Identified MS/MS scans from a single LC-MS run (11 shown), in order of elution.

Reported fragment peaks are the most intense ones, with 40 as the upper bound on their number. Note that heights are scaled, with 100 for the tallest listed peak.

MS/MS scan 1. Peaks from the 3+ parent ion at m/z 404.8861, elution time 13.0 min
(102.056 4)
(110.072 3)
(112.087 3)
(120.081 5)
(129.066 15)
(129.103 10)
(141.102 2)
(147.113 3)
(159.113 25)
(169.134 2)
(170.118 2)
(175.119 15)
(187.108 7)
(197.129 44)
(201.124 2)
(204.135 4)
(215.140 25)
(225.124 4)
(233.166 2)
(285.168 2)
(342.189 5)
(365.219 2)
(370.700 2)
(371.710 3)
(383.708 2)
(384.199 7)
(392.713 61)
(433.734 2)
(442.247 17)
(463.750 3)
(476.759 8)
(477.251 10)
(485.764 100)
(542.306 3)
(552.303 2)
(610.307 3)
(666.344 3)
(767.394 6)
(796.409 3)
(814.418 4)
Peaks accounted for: y1 +R (175.119) | y4^2 +THR (285.168) | y5^2 +N (342.189) | y6^2 +T (392.713) | y7^2 +V (442.247) | y8^2 +S (485.764) | y9^2 +I (542.306) | y4-NH3 (552.303) | y5-NH3 (666.344) | y6-NH3 (767.394) | y6-H2O^2 (383.708) | y6-NH3^2 (384.199) | y7-NH3^2 (433.734) | y8-H2O^2 (476.759) | y8-NH3^2 (477.251) | b2-H2O (225.124) | a1 (102.056) | a2 (215.140) | internal-SV-CO (159.113) | internal-SV (187.108) | internal-IS (201.124) | Imm-H (110.072) | Imm-R-NH3 (112.087)
Sequence: EISVTNTHRR - very high, 99%
Formula: C49H85N19O17 | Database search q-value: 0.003

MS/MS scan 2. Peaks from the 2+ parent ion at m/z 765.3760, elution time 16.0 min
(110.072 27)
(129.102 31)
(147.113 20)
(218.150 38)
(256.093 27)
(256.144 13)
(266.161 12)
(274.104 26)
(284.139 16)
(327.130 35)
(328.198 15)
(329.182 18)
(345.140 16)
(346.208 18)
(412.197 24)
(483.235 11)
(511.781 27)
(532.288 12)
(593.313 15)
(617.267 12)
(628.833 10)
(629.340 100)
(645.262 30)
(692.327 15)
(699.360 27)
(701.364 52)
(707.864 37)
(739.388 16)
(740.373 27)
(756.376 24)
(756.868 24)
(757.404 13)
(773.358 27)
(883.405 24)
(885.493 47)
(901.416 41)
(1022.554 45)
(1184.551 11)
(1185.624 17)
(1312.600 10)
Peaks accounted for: y1 +K (147.113) | y2 +A (218.150) | y3 +Q (346.208) | y4 +W (532.288) | y5 +P (629.340) | y6 +Q (757.404) | y7 +K (885.493) | y8 +H (1022.554) | y8^2 (511.781) | y9 +Y (1185.624) | y9^2 (593.313) | y10^2 +A (628.833) | y12^2 +GT (707.864) | b3 +DGT (274.104) | b4 +A (345.140) | b6 +YH (645.262) | b7 +K (773.358) | b8 +Q (901.416) | b10 +PW (1184.551) | b11 +Q (1312.600) | b12^2 +A (692.327) | y1-H2O (129.102) | y3-H2O (328.198) | y3-NH3 (329.182) | y6-NH3 (740.373) | y12-NH3^2 (699.360) | b3-H2O (256.093) | b4-H2O (327.130) | b8-H2O (883.405) | a6 (617.267) | parent-H2O^2 (756.376) | parent-NH3^2 (756.868) | internal-PW-CO (256.144) | internal-HK (266.161) | internal-PW (284.139) | internal-QPW (412.197) | internal-PWQA (483.235) | Imm-H (110.072)
Sequence: DGTAYHKQPWQAK - very high, 99%
Formula: C69H100N20O20 | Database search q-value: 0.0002

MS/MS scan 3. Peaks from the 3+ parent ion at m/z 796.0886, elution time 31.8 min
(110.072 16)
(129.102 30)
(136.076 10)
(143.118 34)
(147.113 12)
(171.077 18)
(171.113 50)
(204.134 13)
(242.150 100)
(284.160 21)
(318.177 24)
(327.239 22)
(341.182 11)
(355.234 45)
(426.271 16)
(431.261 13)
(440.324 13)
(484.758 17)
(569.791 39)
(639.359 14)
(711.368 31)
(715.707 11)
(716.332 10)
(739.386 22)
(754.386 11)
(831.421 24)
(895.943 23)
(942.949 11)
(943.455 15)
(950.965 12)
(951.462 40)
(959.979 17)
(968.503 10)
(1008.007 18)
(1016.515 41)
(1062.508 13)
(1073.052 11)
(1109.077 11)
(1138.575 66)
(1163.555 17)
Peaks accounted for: y1 +K (147.113) | y2 +G (204.134) | y3 +N (318.177) | y4 +L (431.261) | y6 +AH (639.359) | y7 +D (754.386) | y10 +GNH (1062.508) | y11 +T (1163.555) | y16^2 (831.421) | y17^2 +E (895.943) | y18^2 +Q (959.979) | y19^2 +L (1016.515) | y20^2 +L (1073.052) | y20^3 (715.707) | y21^3 +A (739.386) | b2 +GL (171.113) | b3 +A (242.150) | b4 +L (355.234) | y1-H2O (129.102) | y18-H2O^2 (950.965) | y18-NH3^2 (951.462) | y19-NH3^2 (1008.007) | a2 (143.118) | a4 (327.239) | internal-ALLQ (426.271) | Imm-H (110.072)
Sequence: GLALLQEGKAEITGNHDAHLNGK - very high, 99%
Formula: C102H168N32O34 | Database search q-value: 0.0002

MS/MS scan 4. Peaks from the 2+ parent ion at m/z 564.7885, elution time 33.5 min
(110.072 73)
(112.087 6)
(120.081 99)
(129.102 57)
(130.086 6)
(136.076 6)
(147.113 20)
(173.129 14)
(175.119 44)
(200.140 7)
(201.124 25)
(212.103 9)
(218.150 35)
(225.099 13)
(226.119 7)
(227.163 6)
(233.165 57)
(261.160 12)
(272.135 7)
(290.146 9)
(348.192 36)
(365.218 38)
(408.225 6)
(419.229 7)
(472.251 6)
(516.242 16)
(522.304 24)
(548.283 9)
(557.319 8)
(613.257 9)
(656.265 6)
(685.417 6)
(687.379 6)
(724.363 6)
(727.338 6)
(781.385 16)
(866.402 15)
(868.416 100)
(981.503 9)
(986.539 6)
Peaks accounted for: y1 +R (175.119) | y4 +YAI (522.304) | y6 +SD (724.363) | y7 +G (781.385) | y8 +S (868.416) | y9 +L (981.503) | b2 +FL (261.160) | b3 +S (348.192) | a2 (233.165) | internal-LS-CO (173.129) | internal-LS (201.124) | Imm-R-NH3 (112.087) | Imm-F (120.081) | Imm-Y (136.076)
Sequence: FLSGSDYAIR - very high, 99%
Formula: C51H77N13O16 | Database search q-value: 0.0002

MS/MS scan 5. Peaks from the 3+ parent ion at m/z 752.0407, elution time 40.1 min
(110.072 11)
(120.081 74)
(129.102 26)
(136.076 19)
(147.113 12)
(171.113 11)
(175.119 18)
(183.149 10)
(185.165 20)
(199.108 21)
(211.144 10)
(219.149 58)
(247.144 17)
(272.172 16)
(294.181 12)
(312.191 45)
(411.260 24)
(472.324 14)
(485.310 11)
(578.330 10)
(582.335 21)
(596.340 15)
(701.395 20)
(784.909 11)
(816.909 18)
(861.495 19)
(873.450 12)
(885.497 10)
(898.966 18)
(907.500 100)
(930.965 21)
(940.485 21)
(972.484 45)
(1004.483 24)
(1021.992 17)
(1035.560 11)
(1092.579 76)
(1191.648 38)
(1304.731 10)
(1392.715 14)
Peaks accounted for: y1 +R (175.119) | y4 +ALL (472.324) | y5^2 +D (294.181) | y6 +N (701.395) | y14^2 (816.909) | y15^2 +I (873.450) | y16^2 +D (930.965) | y17^2 +M(ox) (1004.483) | b2 +FV (247.144) | y14-CH4SO^2 (784.909) | y16-CH4SO^2 (898.966) | y17-CH4SO^2 (972.484) | a2 (219.149) | Imm-F (120.081)
Sequence: FVM(ox)DIQDRGM(ox)TNINDALLR - high, 90%
Formula: C94H156N28O32S2 | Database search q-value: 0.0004

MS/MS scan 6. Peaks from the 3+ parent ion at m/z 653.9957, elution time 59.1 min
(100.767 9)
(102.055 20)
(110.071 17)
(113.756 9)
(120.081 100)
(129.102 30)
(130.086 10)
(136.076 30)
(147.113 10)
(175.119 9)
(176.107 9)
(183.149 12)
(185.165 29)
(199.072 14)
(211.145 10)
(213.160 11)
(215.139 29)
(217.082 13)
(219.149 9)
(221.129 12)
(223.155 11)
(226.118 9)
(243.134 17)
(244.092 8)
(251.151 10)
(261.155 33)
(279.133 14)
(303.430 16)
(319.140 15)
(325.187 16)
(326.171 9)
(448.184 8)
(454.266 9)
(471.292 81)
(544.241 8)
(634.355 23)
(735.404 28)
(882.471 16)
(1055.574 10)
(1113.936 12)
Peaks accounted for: y1 +K (147.113) | y2 +N (261.155) | y4 +PL (471.292) | y5 +Y (634.355) | y6 +T (735.404) | y7 +F (882.471) | b2 +IE (243.134) | y1-H2O (129.102) | y1-NH3 (130.086) | y4-NH3 (454.266) | b5-NH3 (544.241) | a2 (215.139) | internal-PL-CO (183.149) | internal-SE-H2O (199.072) | internal-PL (211.145) | internal-SE (217.082) | internal-EN (244.092) | internal-NGF (319.140) | internal-PLN (325.187) | internal-ENGF (448.184) | Imm-E (102.055) | Imm-F (120.081) | Imm-Y (136.076)
Sequence: IENGFLSESTFTYPLNK - high, 90%
Formula: C90H134N20O29 | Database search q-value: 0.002

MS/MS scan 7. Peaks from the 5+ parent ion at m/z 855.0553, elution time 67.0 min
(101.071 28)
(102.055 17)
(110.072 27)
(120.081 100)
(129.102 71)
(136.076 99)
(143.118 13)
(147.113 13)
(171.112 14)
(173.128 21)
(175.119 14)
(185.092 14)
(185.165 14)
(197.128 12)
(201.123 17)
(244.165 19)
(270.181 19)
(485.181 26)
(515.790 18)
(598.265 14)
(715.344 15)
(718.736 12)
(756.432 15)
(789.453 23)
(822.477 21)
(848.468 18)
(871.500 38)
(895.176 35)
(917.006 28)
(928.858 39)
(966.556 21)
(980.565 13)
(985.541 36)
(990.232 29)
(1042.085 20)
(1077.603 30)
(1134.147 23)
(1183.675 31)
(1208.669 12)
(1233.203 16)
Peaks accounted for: y1 +R (175.119) | y8^2 (515.790) | y15^2 (848.468) | y16^2 +H (917.006) | y17^2 +H (985.541) | y18^2 +L (1042.085) | y19^2 +A (1077.603) | y19^3 (718.736) | y20^2 +I (1134.147) | y20^3 (756.432) | y21^2 +V (1183.675) | y21^3 (789.453) | y22^2 +V (1233.203) | y22^3 (822.477) | y23^3 +F (871.500) | y24^3 +A (895.176) | y25^3 +T (928.858) | y26^3 +L (966.556) | y27^3 +A (990.232) | b7 (715.344) | b5-H2O (485.181) | b6-H2O (598.265) | a1 (102.055) | internal-GL-CO (143.118) | internal-GL (171.112) | internal-TV-CO (173.128) | internal-TV (201.123) | internal-GLV (270.181) | Imm-Q (101.071) | Imm-H (110.072) | Imm-F (120.081)
Sequence: EMQGGLVGSDETVALTAFVVIALHHGLAVLPDKNSEQLRR - high, 90%
Formula: C187H308N54O58S | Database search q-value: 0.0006

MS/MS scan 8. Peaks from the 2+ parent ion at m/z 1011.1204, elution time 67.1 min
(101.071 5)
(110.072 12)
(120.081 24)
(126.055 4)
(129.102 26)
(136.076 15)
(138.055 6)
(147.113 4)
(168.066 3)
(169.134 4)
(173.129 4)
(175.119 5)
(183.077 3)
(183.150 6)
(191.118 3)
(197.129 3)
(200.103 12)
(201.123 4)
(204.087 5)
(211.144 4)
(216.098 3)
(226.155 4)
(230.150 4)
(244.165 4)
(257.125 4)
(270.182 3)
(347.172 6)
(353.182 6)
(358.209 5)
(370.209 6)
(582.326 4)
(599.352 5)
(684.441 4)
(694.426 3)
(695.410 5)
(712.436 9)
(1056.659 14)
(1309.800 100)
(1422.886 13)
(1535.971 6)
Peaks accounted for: y1 +R (175.119) | y9 (1056.659) | y12 +PGV (1309.800) | y13 +I (1422.886) | y14 +L (1535.971) | b2 +TK (230.150) | b3 +Q (358.209) | b5 +QL (599.352) | b6 +I (712.436) | b5-NH3 (582.326) | b6-H2O (694.426) | b6-NH3 (695.410) | a6 (684.441) | internal-VP-CO (169.134) | internal-IP-CO (183.150) | internal-VP (197.129) | internal-QA (200.103) | internal-IP (211.144) | internal-QQ (257.125) | internal-QQL (370.209) | Imm-Q (101.071) | Imm-F (120.081)
Sequence: TKQQLIPGVPFLLQALVR - high, 90%
Formula: C95H161N25O23 | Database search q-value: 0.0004

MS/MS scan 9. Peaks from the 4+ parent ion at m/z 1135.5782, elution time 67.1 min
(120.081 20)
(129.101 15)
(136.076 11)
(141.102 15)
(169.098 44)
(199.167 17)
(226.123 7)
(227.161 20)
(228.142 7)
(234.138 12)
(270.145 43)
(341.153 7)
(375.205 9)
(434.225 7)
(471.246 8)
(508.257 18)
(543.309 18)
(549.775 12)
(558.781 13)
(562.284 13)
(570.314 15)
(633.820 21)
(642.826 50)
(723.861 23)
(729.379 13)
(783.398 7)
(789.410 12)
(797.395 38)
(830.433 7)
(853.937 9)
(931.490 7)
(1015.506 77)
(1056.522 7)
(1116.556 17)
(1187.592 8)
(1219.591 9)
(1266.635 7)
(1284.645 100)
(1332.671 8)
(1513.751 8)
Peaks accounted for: y4 (434.225) | y5 +Q (562.284) | y7 +NI (789.410) | y9 +PE (1015.506) | y9^2 (508.257) | y10 +T (1116.556) | y10^2 (558.781) | y11 +A (1187.592) | y12 +P (1284.645) | y12^2 (642.826) | b4 (471.246) | b5 +V (570.314) | b9 (1056.522) | b10 +Y (1219.591) | b11 +L (1332.671) | b12^2 +N (723.861) | b13^2 +F (797.395) | b14^2 +I (853.937) | y1-H2O (129.101) | y10-H2O^2 (549.775) | y12-H2O (1266.635) | y12-H2O^2 (633.820) | b26-NH3^2 (1513.751) | internal-PA-CO (141.102) | internal-PA (169.098) | internal-PAT (270.145) | internal-LNF (375.205) | Imm-F (120.081) | Imm-Y (136.076)
Sequence: ILEDVKQDDYLNFILFSGDVTTWKDSLVPATPENIQEASK - high, 90%
Formula: C205H316N48O68 | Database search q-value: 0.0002

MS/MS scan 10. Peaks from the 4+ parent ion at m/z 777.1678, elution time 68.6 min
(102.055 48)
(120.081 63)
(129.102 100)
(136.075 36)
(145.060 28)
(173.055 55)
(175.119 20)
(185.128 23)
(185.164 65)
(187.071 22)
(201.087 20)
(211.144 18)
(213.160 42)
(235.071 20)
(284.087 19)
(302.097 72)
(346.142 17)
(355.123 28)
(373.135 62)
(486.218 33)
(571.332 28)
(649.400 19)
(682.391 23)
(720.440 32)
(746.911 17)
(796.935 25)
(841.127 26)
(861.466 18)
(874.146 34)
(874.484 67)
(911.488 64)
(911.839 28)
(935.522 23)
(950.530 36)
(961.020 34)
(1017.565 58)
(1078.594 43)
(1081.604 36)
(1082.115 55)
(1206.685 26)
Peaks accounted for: y1 +R (175.119) | y5 (649.400) | y6 +A (720.440) | y8 +TE (950.530) | y9 +Q (1078.594) | y10 +K (1206.685) | y14^2 (796.935) | y16^2 +TQ (911.488) | y17^2 +V (961.020) | y18^2 +L (1017.565) | y19^2 +K (1081.604) | y22^3 +DML (841.127) | y23^3 +V (874.146) | y24^3 +L (911.839) | y25^3 +A (935.522) | b2 +DG (173.055) | b3 +E (302.097) | b4 +A (373.135) | b5 +L (486.218) | b3-H2O (284.087) | b4-H2O (355.123) | a2 (145.060) | internal-AL (185.128) | internal-LV-CO (185.164) | internal-GE (187.071) | internal-EA (201.087) | internal-LV (213.160) | internal-VDM (346.142) | Imm-E (102.055) | Imm-F (120.081) | y23^3 isotope (874.484) | y19^2 isotope (1082.115)
Sequence: DGEALVDMLKLVTQTEGVKQTEATLLFR - very high, 99%
Formula: C136H229N35O45S | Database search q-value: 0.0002

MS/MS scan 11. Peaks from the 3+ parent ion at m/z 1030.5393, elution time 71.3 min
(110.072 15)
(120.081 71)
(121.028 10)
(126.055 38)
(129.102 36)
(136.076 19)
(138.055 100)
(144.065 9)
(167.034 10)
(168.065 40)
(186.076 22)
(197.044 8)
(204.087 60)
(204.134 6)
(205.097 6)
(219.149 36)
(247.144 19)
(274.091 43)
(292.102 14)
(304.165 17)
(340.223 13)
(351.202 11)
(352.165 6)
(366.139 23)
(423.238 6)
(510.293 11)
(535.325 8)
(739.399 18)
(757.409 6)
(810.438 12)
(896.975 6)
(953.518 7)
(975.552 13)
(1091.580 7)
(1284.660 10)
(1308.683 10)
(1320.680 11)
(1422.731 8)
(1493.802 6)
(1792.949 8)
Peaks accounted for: y2 +GK (204.134) | y3 +F (351.202) | y5 +AL (535.325) | y9 (975.552) | y12 +GFE (1308.683) | y14 +GK (1493.802) | y17 +GLE (1792.949) | y17^2 (896.975) | y18^2 +I (953.518) | y20^2 +FE (1091.580) | y24^2 (1284.660) | b2 +VF (247.144) | b3 +G (304.165) | y1-H2O (129.102) | a2 (219.149) | internal-FGF (352.165) | Imm-F (120.081)
Sequence: VFGFASADLFEIGLEGKGFEPTLEALFGK - high, 90%
Formula: C147H217N31O42 | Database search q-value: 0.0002

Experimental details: Enzyme used for proteolysis: trypsin. The instrument was Q Exactive HF-X.